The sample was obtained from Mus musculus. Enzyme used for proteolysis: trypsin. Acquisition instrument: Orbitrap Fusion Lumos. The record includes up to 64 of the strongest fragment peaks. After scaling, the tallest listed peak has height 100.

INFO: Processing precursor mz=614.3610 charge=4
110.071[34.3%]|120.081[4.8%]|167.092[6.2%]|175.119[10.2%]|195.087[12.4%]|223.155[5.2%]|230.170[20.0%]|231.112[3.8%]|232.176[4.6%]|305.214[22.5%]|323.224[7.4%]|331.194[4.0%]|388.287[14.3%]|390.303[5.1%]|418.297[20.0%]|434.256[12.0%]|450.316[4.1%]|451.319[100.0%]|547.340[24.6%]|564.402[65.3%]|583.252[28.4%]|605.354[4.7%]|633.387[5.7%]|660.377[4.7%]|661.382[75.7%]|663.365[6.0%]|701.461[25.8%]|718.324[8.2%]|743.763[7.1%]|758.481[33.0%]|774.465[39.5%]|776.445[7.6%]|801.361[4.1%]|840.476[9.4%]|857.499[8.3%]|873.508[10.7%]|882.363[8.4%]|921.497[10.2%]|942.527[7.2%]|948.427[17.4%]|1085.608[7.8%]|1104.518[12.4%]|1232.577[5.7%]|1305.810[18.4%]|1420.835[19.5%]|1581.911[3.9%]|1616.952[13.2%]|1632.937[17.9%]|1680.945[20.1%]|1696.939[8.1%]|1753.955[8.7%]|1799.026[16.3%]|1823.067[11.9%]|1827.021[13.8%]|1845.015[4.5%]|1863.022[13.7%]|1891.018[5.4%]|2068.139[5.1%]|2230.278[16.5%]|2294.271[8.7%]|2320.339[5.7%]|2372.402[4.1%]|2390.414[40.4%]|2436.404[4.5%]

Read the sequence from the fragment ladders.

The precursor, m/z 614.3610 with charge state 4+, has neutral mass 2453.415 Da.

y fragments, read from the C-terminus, starting with one water and one proton (19.018):
y1 451.319: +432.301 = K(+304.21)
y2 564.402: +113.083 = L/I
y3 701.461: +137.059 = H
y4 758.481: +57.020 = G
y5 873.508: +115.027 = D
y6 1305.810: +432.302 = K(+304.21)
y7 1420.835: +115.025 = D
y9 1680.945: +260.110 = a gap (could be L/I + M(+15.99), or P + Y, in either order)
Spacing between the final y ion and MH+: 773.48 = a gap of unknown composition

From the N-terminus, the b series, with one proton (1.007) as its origin:
b1 418.297: +417.290 = L/I with the terminal +304.21
b2 547.340: +129.043 = E
b3 661.382: +114.042 = N
b4 774.465: +113.083 = L/I
b5 921.497: +147.032 = M(+15.99)
b? 1581.911: +660.414 = a gap of unknown composition
b? 1696.939: +115.028 = D
b? 1753.955: +57.016 = G
b? 1891.018: +137.063 = H
Gap from the last b ion to MH+ - H2O: 545.39 = a gap (could be K(+304.21) + L/I, in either order)

b 921.497 plus y 1420.835 differs from the neutral mass plus two protons by 113.10 = L/I

The matched peptide is (+304.21)-LENLM(+15.99)LDK(+304.21)DGHIK(+304.21), calculated mass 2453.413 Da. Caveat: nothing in these steps tells L from I.

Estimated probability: 99%
Identified fragments:
imm(H): 110.071
GH-CO internal: 167.092
GH internal: 195.087
cleaved tag: 305.214
a1: 390.303
b1: 418.297
y1: 451.319
b2: 547.340
y2: 564.402
K(+304.21)DG internal: 605.354
a3: 633.387
b3: 661.382
DK(+304.21)D internal: 663.365
y3: 701.461
y4: 758.481
b4: 774.465
LDK(+304.21)D internal: 776.445
b5-CH4SO: 857.499
y5: 873.508
b5: 921.497
b7-CH4SO: 1085.608
y6: 1305.810
y7: 1420.835
b8: 1581.911
y9-CH4SO: 1616.952
b9-CH4SO: 1632.937
y9: 1680.945
b9: 1696.939
b10: 1753.955
b11-CH4SO: 1827.021
a11: 1863.022
b11: 1891.018